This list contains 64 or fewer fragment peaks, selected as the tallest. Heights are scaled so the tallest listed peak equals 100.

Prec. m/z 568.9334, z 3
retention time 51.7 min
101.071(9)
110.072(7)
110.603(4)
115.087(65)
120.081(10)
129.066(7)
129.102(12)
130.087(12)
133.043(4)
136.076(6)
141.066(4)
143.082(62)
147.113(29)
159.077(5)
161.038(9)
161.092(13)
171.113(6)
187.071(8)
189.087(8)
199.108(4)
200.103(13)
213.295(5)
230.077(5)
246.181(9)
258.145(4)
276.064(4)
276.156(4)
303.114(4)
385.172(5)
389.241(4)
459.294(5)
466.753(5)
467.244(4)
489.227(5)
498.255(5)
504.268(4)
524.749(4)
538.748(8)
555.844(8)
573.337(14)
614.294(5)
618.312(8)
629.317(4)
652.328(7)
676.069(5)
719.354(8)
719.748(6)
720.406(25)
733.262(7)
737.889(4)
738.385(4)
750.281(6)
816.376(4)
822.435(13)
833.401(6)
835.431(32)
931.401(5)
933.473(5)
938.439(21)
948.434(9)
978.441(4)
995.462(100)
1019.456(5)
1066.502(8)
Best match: TSPTEGLADNTNDLEK (prob. 90%)
Modifications: none
Molecular formula: C69H113N19O31
Calculated monoisotopic mass: 1703.7850 Da
Precursor error: -3.9 ppm
Protein match: Calcium-transporting ATPase (Atp2b3, Q0VF55)
Taxon: Mus musculus
Neutral mass: 1703.778 Da
Order taken from the database: T1-S2, P3-L7
Peak identities:
101.071(9) <?>
110.072(7) <?>
110.603(4) <?>
115.087(65) <?>
120.081(10) <?>
129.066(7) <?>
129.102(12) <y1-H2O>
130.087(12) <y1-NH3>
133.043(4) <?>
136.076(6) <?>
141.066(4) <?>
143.082(62) <?>
147.113(29) <y1>
159.077(5) <?>
161.038(9) <?>
161.092(13) <a2>
171.113(6) <?>
187.071(8) <?>
189.087(8) <b2>
199.108(4) <?>
200.103(13) <?>
213.295(5) <?>
230.077(5) <?>
246.181(9) <?>
258.145(4) <a3>
276.064(4) <?>
276.156(4) <y2>
303.114(4) <?>
385.172(5) <?>
389.241(4) <y3>
459.294(5) <?>
466.753(5) <?>
467.244(4) <?>
489.227(5) <?>
498.255(5) <?>
504.268(4) <y4>
524.749(4) <?>
538.748(8) <?>
555.844(8) <?>
573.337(14) <?>
614.294(5) <?>
618.312(8) <y5>
629.317(4) <?>
652.328(7) <?>
676.069(5) <?>
719.354(8) <y6>
719.748(6) <?>
720.406(25) <?>
733.262(7) <?>
737.889(4) <?>
738.385(4) <?>
750.281(6) <?>
816.376(4) <y7-NH3>
822.435(13) <?>
833.401(6) <y7>
835.431(32) <?>
931.401(5) <y8-NH3>
933.473(5) <?>
938.439(21) <?>
948.434(9) <y8>
978.441(4) <?>
995.462(100) <?>
1019.456(5) <y9>
1066.502(8) <?>

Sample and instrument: Organism(s): Mus musculus. The sample: strain: C57BL/10J; extract: SDS lysate, MED FASP LysC and trypsin digest. For digestion, trypsin was used. Fragmentation by HCD; spectra measured on Q Exactive HF.